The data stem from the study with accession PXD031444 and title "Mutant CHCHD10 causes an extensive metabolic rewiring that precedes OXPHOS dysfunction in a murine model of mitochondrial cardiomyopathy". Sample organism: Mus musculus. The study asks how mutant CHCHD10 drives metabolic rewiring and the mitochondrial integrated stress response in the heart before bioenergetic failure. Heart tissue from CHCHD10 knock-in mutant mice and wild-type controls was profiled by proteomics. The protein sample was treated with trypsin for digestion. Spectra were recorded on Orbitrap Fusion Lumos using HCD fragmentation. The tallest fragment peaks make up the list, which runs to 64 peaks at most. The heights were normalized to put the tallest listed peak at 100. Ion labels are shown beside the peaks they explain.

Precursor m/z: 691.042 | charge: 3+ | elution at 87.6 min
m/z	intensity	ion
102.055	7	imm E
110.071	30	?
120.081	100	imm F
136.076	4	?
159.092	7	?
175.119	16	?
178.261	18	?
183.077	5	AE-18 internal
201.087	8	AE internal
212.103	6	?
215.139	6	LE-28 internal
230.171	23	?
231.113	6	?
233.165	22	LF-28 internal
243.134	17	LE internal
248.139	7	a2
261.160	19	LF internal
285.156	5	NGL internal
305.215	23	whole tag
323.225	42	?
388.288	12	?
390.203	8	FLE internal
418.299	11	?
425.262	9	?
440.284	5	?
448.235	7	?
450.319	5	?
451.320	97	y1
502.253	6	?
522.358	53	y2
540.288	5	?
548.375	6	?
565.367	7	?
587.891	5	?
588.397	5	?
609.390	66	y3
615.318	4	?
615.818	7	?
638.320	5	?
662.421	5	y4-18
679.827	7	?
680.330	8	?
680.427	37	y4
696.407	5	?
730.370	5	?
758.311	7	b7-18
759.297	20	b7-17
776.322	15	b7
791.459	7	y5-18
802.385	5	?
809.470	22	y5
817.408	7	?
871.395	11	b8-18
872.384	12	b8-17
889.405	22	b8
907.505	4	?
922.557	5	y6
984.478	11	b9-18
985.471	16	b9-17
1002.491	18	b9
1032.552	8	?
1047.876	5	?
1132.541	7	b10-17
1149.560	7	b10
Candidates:
1) QFAEENGLLFLEASAK[TMTpro] (confidence 0.99)
Formula: C88[13C]7H148N20[15N]2O29
Explained intensity: 68%
Bond coverage: 9 of 15